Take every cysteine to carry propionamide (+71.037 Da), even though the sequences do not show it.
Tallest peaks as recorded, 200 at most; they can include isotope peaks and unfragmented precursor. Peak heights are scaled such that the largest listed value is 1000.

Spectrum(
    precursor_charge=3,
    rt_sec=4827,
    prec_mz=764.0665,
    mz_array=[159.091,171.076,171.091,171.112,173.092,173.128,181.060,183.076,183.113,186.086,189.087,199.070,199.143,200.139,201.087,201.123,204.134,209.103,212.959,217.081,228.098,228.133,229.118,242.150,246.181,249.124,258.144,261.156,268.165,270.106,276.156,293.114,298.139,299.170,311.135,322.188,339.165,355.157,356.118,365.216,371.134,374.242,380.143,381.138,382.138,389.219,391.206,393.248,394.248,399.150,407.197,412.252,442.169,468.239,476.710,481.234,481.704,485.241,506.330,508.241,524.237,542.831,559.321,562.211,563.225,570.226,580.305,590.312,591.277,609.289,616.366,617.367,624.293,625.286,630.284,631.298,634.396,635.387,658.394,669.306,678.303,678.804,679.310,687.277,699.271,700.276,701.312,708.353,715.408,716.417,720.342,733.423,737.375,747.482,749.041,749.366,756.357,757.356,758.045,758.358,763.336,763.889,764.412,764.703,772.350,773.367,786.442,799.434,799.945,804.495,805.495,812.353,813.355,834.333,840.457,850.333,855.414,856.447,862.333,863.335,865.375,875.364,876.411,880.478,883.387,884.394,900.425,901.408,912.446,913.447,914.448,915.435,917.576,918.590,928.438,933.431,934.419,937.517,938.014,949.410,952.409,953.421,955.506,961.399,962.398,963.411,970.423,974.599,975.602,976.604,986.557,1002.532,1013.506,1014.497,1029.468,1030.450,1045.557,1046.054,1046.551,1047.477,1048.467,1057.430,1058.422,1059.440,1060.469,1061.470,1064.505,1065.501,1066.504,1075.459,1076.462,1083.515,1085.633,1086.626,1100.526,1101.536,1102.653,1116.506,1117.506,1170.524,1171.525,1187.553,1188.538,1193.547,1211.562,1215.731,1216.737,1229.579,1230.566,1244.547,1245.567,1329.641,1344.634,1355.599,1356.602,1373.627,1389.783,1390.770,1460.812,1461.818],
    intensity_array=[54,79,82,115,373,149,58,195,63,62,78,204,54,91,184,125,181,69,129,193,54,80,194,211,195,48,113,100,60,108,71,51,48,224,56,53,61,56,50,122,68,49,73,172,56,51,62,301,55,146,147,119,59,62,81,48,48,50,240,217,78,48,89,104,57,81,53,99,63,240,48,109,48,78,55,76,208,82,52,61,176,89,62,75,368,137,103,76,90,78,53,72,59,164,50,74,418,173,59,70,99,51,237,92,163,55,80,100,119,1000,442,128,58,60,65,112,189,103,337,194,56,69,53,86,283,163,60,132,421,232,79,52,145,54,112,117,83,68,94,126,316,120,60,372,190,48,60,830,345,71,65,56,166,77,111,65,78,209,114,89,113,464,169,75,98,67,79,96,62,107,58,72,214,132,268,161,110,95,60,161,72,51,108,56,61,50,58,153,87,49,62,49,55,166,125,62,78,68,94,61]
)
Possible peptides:
1) EASEYLHACLQGLGLQLFVK, probability 99%
Chemical formula: C104H164N26O30S
Error: -2.2 ppm
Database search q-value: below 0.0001
Measured neutral mass: 2289.178 Da
Residues the ladder does not order: E1-A2, S3-E4, Y5-L6, V19-K20
Explained peaks:
246.181  y2
393.248  y3
506.330  y4
634.396  y5
747.482  y6
374.242  y6^2
804.495  y7
917.576  y8
974.599  y9
1102.653  y10
1215.731  y11
1389.783  y12
1460.812  y13
799.434  y14^2
937.517  y16^2
1045.557  y18^2
201.087  b2
901.408  b8
1075.459  b9
1188.538  b10
1373.627  b12
772.350  b14^2
617.367  y5-NH3
1085.633  y10-NH3
183.076  b2-H2O
270.106  b3-H2O
399.150  b4-H2O
562.211  b5-H2O
812.353  b7-H2O
883.387  b8-H2O
1057.430  b9-H2O
1170.524  b10-H2O
1355.599  b12-H2O
678.303  b12-H2O^2
173.092  a2
171.112  int(GL)
186.086  int(QG)
189.087  int(SE-CO)
199.070  int(SE-H2O)
209.103  int(HA)
217.081  int(SE)
228.133  int(GLG)
242.150  int(LQ)
293.114  int(EY)
299.170  int(LQG)
322.188  int(LHA)
380.143  int(SEY)
389.219  int(QLF)
412.252  int(LQGL)
394.248  y3 iso1
678.804  b12-H2O^2 iso1
679.310  b12-H2O^2 iso2
805.495  y7 iso1
813.355  b7-H2O iso1
884.394  b8-H2O iso1
938.014  y16^2 iso1
975.602  y9 iso1
976.604  y9 iso2
1076.462  b9 iso1
1086.626  y10-NH3 iso1
1171.525  b10-H2O iso1
1216.737  y11 iso1
1356.602  b12-H2O iso1
1461.818  y13 iso1

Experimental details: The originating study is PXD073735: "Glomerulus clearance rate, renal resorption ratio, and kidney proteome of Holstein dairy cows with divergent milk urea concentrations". Derived from Bos taurus. Proteolysis: trypsin. Acquisition was done on Q Exactive HF.